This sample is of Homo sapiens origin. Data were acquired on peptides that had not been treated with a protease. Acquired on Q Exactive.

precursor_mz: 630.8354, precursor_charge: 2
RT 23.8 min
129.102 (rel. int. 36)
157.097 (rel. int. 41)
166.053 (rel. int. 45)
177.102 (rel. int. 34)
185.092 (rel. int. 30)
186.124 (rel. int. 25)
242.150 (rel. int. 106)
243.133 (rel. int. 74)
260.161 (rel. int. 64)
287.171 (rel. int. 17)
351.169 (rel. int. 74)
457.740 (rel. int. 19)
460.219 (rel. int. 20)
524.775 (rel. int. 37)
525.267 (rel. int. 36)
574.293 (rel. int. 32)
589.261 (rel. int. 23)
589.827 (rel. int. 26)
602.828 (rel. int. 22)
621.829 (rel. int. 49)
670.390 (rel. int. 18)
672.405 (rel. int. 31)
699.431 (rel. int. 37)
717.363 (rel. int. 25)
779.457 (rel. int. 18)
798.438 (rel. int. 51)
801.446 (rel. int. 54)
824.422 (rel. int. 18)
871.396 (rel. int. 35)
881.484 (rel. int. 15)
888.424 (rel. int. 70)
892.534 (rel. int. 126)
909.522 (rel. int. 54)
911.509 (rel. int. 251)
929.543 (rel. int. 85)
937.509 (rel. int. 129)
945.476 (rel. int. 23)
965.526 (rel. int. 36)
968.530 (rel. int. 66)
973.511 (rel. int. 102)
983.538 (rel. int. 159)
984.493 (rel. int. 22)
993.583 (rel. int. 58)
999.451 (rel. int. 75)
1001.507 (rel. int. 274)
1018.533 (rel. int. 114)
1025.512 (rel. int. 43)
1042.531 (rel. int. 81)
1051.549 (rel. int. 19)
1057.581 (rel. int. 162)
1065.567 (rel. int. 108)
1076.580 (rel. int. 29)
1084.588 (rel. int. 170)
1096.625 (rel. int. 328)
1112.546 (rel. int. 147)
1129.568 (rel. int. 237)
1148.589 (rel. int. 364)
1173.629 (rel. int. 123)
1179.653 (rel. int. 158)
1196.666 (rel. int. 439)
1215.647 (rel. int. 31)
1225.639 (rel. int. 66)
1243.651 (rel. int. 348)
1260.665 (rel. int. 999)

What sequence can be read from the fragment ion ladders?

The precursor appears at m/z 630.8354 with charge 2+; its neutral mass is 1259.656 Da.

Here is the y series, read from the C-terminus and starting from water plus a proton (19.018):
y2 260.161: +241.143 = perhaps L/I + Q (order unknown)
y 672.405: +412.244 = residues left unassigned
y 801.446: +129.041 = E
y 929.543: +128.097 = K
y 1076.580: +147.037 = M(+15.99)
y 1173.629: +97.049 = P
Subtracting the last y ion from MH+: 87.03 = S

b series read N-terminus first; origin at a proton (1.007):
b2 185.092: +184.085 = perhaps P + S (order unknown)
b4 460.219: +275.127 = perhaps F + Q, or K + M(+15.99) (order unknown)
b5 589.261: +129.042 = E
b6 717.363: +128.102 = K
b8 888.424: +171.061 = perhaps G + N (order unknown)
b9 1001.507: +113.083 = L/I
b10 1129.568: +128.061 = Q
End of the b ladder to MH+ - H2O: 113.08 = L/I

From these steps alone: SPM[Oxidation]KEK[171.061 Da]LQL. L = Leu or Ile.

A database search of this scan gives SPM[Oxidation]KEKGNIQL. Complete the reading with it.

GN accounts for the 171.061 gap (calc. 171.064).
Whole peptide: calculated 1259.654 Da, measured 1259.656.

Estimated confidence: very strong
Peak identities:
y2: 260.161
y6: 672.405
y7: 801.446
y8: 929.543
y9: 1076.580
y10: 1173.629
b2: 185.092
b4: 460.219
b5: 589.261
b6: 717.363
b8: 888.424
b9: 1001.507
b10: 1129.568
y2-18: 242.150
y2-17: 243.133
b5-64: 525.267
b8-64: 824.422
b8-17: 871.396
b9-64: 937.509
b10-64: 1065.567
b10-17: 1112.546
a2: 157.097
a9: 973.511
p-18^2: 621.829
p: 1260.665